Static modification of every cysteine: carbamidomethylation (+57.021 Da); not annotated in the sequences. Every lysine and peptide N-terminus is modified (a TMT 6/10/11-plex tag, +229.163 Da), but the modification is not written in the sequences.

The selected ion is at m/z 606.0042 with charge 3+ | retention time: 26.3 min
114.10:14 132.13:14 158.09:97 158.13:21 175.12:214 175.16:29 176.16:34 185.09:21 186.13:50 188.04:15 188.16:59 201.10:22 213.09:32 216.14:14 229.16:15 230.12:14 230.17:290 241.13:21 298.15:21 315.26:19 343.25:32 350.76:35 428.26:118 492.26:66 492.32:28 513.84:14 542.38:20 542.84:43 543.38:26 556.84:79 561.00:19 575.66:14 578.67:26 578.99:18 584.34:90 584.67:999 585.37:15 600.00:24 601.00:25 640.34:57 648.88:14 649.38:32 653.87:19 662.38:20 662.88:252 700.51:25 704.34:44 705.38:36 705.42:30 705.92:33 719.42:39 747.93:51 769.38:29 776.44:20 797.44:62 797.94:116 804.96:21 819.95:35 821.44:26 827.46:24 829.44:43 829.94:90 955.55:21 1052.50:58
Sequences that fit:
1. LKPGEEPDIGM(ox)R | 99%
Mods: oxidation on M11 | Chemical formula: C73[13C]8H136N18[15N]2O24S | Intensity explained: 67%
Explained peaks: 158.09 [y1-NH3], 175.12 [y1], 230.17 [intact tag], 315.26 [a1], 343.25 [b1], 350.76 [b2++], 428.26 [y4-CH4SO], 492.26 [y4], 492.32 [b5++], 556.84 [b6++], 584.67 [parent-CH4SO+++], 600.00 [parent-H2O+++], 640.34 [y6-CH4SO], 653.87 [b8-H2O++], 662.88 [b8++], 700.51 [b2], 704.34 [y6], 719.42 [b9++], 747.93 [b10++], 769.38 [y7-CH4SO], 821.44 [b11++], 1052.50 [y10-CH4SO]

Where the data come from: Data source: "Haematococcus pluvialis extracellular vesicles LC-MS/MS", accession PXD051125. Recorded for this sample: organism: Haematococcus pluvialis; material: extracellular vesicles from culture medium; treatment: high light (350 µmol/m2/s) and sodium acetate (45 mM) stress; extract: exosome protein extraction kit, tryptic peptides; method: TMT labelling, HPLC fractionation, LC-MS/MS. Protease: trypsin.